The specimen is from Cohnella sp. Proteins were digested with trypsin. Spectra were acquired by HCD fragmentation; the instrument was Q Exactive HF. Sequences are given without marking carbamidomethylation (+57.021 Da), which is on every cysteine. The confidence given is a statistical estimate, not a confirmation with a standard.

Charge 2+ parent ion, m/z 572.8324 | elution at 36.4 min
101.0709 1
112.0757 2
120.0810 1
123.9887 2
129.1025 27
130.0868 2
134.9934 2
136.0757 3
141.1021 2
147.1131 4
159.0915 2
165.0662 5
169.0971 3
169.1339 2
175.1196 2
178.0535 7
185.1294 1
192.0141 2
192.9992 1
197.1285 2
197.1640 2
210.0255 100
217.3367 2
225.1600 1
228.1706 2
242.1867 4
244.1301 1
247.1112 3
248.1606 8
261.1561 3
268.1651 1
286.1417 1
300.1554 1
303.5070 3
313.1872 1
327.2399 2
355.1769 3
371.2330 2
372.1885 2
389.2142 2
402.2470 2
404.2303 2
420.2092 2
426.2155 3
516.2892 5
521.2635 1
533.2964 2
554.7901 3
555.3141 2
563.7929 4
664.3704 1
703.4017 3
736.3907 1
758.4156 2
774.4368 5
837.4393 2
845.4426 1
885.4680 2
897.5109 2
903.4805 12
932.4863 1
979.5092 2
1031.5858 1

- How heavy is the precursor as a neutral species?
  1143.650 Da. Working: subtract the proton mass 1.00728 from the m/z, then multiply by 2.

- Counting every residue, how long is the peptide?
  The peptide is 11 residues long.

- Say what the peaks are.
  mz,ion
147.1131,y1 +K
248.1606,y2 +T
420.2092,y4 +GD
533.2964,y5 +L
703.4017,y7 +GL
774.4368,y8 +A
903.4805,y9 +E
1031.5858,y10 +K
516.2892,y10 2+
242.1867,b2 +LK
371.2330,b3 +E
897.5109,b9
129.1025,y1-H2O
130.0868,y1-NH3
885.4680,y9-H2O
225.1600,b2-NH3
286.1417,int LGD

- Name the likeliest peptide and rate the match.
  LKEAGLLGDTK
How sure: 0.99

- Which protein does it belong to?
  Ribonuclease J (rnj, A0A3D9KJY0, Cohnella phaseoli), residues 109 to 119; it is shared, with other genes numbering 1.

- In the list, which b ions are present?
  b2, b3 and b9.